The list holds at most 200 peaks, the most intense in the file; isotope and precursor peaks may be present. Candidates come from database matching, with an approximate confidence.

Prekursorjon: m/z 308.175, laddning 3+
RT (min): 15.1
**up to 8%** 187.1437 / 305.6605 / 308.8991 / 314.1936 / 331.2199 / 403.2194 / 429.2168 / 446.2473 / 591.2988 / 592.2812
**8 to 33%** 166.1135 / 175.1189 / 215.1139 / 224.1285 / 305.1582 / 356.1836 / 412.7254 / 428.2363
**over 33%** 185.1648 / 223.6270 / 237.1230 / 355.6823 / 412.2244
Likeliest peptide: VITYDRR, high
Theoretical neutral mass: 921.5032 Da
Explained intensity: 91%
Bond coverage: 6 of 6
Peak annotations: 166.1135 y2 2+; 175.1189 y1; 185.1648 a2; 215.1139 y3-NH3 2+; 223.6270 y3 2+; 224.1285 y3 2+ isotope; 305.1582 y4 2+; 305.6605 y4 2+ isotope; 314.1936 y2-NH3; 331.2199 y2; 355.6823 y5 2+; 356.1836 y5 2+ isotope; 403.2194 y6-H2O 2+; 412.2244 y6 2+; 412.7254 y6 2+ isotope; 428.2363 y3-H2O; 429.2168 y3-NH3; 446.2473 y3; 591.2988 y4-H2O; 592.2812 y4-NH3

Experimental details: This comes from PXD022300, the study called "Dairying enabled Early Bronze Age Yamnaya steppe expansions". The proteins were cleaved with trypsin. Instrument = Q Exactive HF.